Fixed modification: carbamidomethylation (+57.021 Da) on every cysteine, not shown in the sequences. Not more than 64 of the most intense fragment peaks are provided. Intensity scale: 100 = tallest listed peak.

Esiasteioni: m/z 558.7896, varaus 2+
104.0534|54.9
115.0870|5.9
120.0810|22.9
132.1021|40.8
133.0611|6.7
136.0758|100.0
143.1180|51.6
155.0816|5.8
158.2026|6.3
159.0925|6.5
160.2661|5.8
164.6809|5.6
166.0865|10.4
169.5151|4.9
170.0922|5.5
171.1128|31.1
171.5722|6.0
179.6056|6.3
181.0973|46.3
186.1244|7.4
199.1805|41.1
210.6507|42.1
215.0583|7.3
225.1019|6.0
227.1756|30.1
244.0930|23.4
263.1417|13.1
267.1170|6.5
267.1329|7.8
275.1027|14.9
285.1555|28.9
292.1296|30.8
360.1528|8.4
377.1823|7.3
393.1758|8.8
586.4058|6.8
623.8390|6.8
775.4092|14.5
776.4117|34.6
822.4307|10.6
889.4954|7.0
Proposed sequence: GLNVDQLNML (0.99)
Modifications: none
Elemental formula: C47H81N13O16S
Calculated monoisotopic mass: 1115.5645 Da
Matched intensity: 29%
Bonds covered: 5 of 9
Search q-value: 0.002
From protein: Signal transducer and activator of transcription 1-alpha/beta (STAT1, P42224)
Location: 513-522
Precursor neutral mass: 1115.565 Da
Peptide ends: one end was not made by the enzyme
Stretches of unproven order: G1-L2, V4-L7
Marked peaks: 104.05 M immonium, 143.12 a2, 132.10 y1, 171.11 b2, 285.16 b3, 263.14 y2, 377.18 y3

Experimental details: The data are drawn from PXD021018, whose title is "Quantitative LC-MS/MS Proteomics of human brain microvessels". The material is from Homo sapiens. Sample details: material: brain microvessels; extract: tryptic peptides (FASP). The protease here was trypsin. Mass spectrometer Q Exactive HF, fragmentation HCD.